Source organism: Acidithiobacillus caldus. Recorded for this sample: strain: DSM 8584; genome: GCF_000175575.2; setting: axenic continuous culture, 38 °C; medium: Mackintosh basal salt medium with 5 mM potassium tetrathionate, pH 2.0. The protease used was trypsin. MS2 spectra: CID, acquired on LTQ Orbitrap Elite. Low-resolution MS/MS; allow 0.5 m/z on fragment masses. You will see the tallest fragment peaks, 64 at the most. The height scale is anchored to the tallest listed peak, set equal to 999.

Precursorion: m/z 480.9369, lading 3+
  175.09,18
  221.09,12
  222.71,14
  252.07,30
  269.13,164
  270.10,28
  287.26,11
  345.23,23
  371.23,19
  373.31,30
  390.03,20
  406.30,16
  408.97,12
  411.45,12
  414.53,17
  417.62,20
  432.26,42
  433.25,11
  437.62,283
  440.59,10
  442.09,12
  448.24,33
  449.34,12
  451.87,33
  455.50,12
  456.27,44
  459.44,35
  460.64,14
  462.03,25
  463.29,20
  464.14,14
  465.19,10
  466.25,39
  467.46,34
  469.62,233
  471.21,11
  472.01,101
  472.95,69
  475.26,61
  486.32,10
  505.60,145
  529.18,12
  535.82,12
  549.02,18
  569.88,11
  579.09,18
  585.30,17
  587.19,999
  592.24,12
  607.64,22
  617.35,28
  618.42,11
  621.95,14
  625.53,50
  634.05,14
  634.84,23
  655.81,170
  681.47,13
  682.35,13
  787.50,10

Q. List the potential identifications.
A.
#1 MHYVVANRVPVR (0.99)

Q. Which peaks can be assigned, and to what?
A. 505.60 is y(9)++, 587.19 is y(10)++, 655.81 is y(11)++, 437.62 is y(11)+++, 269.13 is b(2)+, 432.26 is b(3)+, 433.25 is b(3)+ 13C

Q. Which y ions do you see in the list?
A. y9, y10 and y11.